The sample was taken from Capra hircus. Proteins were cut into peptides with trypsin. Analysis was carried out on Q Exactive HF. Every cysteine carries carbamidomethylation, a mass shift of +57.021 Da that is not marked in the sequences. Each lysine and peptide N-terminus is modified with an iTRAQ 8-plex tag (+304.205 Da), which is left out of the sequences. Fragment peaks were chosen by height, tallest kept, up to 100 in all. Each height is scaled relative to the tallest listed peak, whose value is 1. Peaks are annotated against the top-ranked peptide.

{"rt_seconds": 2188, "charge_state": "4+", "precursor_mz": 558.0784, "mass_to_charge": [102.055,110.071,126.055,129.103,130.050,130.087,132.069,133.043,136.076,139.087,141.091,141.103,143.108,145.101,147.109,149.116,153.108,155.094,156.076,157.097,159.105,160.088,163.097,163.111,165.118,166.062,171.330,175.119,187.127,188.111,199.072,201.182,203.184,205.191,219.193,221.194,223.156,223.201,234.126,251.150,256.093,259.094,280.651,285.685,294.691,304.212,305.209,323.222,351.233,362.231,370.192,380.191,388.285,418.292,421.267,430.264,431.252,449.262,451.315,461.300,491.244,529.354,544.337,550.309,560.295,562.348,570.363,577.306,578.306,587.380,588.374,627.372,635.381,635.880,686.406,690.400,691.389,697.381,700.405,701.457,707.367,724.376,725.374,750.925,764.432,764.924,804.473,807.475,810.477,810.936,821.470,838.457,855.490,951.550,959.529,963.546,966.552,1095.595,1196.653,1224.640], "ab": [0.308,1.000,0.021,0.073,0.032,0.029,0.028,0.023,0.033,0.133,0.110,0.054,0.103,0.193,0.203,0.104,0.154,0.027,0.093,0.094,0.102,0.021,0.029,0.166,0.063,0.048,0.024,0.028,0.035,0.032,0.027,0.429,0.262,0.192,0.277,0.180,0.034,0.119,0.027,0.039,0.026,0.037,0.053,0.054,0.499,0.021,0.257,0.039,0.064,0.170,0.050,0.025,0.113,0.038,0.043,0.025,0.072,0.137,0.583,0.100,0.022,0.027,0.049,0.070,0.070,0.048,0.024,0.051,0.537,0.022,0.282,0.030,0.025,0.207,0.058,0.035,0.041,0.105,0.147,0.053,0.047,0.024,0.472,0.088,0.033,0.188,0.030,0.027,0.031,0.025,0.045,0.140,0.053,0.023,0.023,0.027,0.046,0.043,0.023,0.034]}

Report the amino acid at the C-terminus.
Lysine [K].

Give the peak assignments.
102.055 -> E immonium, 110.071 -> H immonium, 223.156 -> LH-28 internal, 251.150 -> LH internal, 294.691 -> y_2^2+, 305.209 -> tag ion, 351.233 -> y_3^2+, 362.231 -> b_1, 380.191 -> ELH internal, 421.267 -> a_2, 431.252 -> b_2-18, 449.262 -> b_2, 451.315 -> y_1, 544.337 -> KE-18 internal, 550.309 -> a_3, 560.295 -> b_3-18, 562.348 -> KE internal, 570.363 -> y_2-18, 578.306 -> b_3, 588.374 -> y_2, 627.372 -> b_6-17^2+, 635.880 -> b_6^2+, 691.389 -> KEE internal, 697.381 -> a_4, 700.405 -> b_7^2+, 701.457 -> y_3, 707.367 -> b_4-18, 725.374 -> b_4, 764.924 -> b_8^2+, 804.473 -> LKEE internal, 821.470 -> b_9^2+, 838.457 -> b_5

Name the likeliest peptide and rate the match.
GSEFLKEELHK
Reliability: 99%
Alternatives: none

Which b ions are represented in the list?
b1, b2, b3, b4, b5, b6, b7, b8 and b9.

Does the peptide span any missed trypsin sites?
Missed cleavages: 1; C-terminal to K6.